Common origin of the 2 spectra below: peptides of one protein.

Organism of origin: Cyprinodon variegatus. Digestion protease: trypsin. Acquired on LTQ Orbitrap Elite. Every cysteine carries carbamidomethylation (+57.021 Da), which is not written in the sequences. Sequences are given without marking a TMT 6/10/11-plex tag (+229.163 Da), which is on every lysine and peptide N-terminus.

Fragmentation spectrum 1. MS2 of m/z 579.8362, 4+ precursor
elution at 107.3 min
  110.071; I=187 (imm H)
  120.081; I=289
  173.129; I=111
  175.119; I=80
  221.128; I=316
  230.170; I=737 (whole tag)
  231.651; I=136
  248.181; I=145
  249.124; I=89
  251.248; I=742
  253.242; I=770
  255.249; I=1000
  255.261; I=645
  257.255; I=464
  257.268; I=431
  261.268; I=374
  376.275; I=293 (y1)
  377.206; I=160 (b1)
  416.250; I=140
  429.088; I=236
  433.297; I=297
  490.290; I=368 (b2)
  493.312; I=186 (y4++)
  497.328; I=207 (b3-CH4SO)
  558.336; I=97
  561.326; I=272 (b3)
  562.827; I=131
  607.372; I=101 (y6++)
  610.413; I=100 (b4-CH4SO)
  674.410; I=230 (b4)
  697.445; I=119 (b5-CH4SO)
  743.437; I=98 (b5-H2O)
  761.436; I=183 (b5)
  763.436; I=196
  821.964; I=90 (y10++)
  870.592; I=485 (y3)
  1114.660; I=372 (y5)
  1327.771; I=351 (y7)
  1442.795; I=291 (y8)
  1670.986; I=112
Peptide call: M(+15.99)IALSIDNVEDHKK (0.99)

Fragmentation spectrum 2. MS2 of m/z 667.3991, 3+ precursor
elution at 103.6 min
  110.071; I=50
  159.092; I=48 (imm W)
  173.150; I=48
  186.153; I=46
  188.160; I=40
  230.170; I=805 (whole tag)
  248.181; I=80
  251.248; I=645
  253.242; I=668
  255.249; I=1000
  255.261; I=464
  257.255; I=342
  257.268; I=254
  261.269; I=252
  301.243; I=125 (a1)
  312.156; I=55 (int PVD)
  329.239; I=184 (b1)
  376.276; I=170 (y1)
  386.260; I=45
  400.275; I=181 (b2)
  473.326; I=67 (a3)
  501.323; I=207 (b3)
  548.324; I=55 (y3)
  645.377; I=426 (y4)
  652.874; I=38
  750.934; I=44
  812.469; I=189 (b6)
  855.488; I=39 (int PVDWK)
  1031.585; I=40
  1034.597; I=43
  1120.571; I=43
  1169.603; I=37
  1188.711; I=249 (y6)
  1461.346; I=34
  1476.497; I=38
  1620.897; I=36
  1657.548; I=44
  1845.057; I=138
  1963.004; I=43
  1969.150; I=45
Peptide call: VATPVDWKPGDK (0.99)

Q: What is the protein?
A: Peroxiredoxin-6 (A0A3Q2E494).

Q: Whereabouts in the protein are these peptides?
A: MIALSIDNVEDHKK (67-80), VATPVDWKPGDK (173-184).

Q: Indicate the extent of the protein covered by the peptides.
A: 12% of the protein: 26 of 221 residues.